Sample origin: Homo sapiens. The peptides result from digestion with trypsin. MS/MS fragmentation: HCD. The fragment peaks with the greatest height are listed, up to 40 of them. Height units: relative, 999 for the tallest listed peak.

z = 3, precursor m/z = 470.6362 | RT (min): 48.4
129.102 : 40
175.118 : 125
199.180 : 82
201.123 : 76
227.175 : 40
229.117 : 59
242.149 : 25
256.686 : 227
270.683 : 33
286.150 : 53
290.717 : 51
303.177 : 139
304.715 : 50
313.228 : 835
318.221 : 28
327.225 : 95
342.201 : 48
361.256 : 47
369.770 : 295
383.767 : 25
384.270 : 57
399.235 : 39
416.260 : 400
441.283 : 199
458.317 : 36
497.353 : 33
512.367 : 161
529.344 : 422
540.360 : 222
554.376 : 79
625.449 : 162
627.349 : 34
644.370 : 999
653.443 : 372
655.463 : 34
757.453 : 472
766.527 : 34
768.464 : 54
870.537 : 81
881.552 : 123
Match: RKVGVLLDILQR, probability 99%
Modified residues: none | Error: -0.7 ppm | Backbone bonds with an ion: 8 of 11 | Protein match: Caspase recruitment domain-containing protein 9 (CARD9, Q9H257) | Species: Homo sapiens | Observed mass: 1408.887 Da
Annotation: 175.118 (y1 +R), 303.177 (y2 +Q), 416.260 (y3 +L), 529.344 (y4 +I), 644.370 (y5 +D), 757.453 (y6 +L), 870.537 (y7 +L), 384.270 (b3 +RKV), 540.360 (b5 +GV), 270.683 (b5^2+), 653.443 (b6 +L), 327.225 (b6^2+), 766.527 (b7 +L), 383.767 (b7^2+), 881.552 (b8 +D), 441.283 (b8^2+), 286.150 (y2-NH3), 399.235 (y3-NH3), 627.349 (y5-NH3), 318.221 (b6-H2O^2+), 512.367 (a5), 625.449 (a6), 199.180 (int. LL-CO), 201.123 (int. LD-CO), 227.175 (int. LL), 229.117 (int. LD), 242.149 (int. LQ), 342.201 (int. LLD)